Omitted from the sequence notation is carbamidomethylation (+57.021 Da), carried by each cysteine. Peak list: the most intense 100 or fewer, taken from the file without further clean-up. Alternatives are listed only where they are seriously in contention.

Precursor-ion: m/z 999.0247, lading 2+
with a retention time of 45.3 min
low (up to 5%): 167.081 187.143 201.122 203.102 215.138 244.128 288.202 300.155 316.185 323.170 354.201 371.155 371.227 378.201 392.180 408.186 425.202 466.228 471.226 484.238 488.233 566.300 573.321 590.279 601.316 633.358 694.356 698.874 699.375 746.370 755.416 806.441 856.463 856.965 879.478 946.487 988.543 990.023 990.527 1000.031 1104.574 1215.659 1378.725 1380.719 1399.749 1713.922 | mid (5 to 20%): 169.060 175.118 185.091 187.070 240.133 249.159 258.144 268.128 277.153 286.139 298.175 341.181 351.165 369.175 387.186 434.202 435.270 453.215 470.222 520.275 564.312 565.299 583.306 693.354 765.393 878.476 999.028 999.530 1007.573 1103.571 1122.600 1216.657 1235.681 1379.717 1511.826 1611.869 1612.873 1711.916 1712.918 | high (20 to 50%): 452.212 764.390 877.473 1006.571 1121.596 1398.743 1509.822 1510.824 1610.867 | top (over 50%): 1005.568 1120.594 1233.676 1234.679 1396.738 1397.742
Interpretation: EGVTTLYLDKLAEEFIR
Reliability: 99%
PTMs: none
Chemical formula: C91H145N21O29
Calculated mass: 1996.0517 Da
Precursor mass error: -8.4 ppm
Intensity explained: 81%
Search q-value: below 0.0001
Residues whose order the peaks leave open: E1-G2, Y7-D9
Fragment annotation: 169.060 b2-18 | 175.118 y1 | 185.091 internal TT-18 | 187.070 b2 | 187.143 internal TL-28 | 201.122 internal VT | 203.102 internal TT | 215.138 internal TL | 244.128 internal DK | 249.159 internal LY-28 | 258.144 a3 | 268.128 b3-18 | 277.153 internal LY | 286.139 b3 | 288.202 y2 | 298.175 internal TTL-18 | 316.185 internal TTL | 369.175 b4-18 | 378.201 internal TLY | 387.186 b4 | 392.180 internal YLD | 435.270 y3 | 470.222 b5-18 | 471.226 b5-18 M+1 | 488.233 b5 | 520.275 internal YLDK | 564.312 y4 | 573.321 a6 | 583.306 b6-18 | 601.316 b6 | 693.354 y5 | 694.356 y5 M+1 | 698.874 y11^2 | 699.375 y11^2 M+1 | 746.370 b7-18 | 755.416 y12^2 | 856.463 y14^2 | 856.965 y14^2 M+1 | 988.543 y8-17 | 990.023 parent-18^2 | 990.527 parent-18^2 M+1 | 999.028 parent^2 | 999.530 parent^2 M+1 | 1000.031 parent^2 M+2 | 1005.568 y8 | 1006.571 y8 M+1 | 1007.573 y8 M+2 | 1120.594 b10 | 1121.596 b10 M+1 | 1122.600 b10 M+2 | 1215.659 b11-18 | 1216.657 b11-18 M+1 | 1233.676 b11 | 1234.679 b11 M+1 | 1235.681 b11 M+2 | 1378.725 y11-18 | 1379.717 y11-17 | 1380.719 y11-17 M+1 | 1396.738 y11 | 1397.742 y11 M+1 | 1398.743 y11 M+2 | 1399.749 y11 M+3 | 1509.822 y12 | 1510.824 y12 M+1 | 1511.826 y12 M+2 | 1610.867 y13 | 1611.869 y13 M+1 | 1612.873 y13 M+2 | 1711.916 y14 | 1712.918 y14 M+1 | 1713.922 y14 M+2

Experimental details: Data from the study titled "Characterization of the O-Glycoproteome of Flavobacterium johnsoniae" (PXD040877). Organism(s): Flavobacterium johnsoniae UW101. The sample: strain: UW101; material: soluble fraction; extract: SDS-PAGE gel bands, trypsin digest. The digest was prepared with trypsin. Instrument = Orbitrap Fusion Lumos.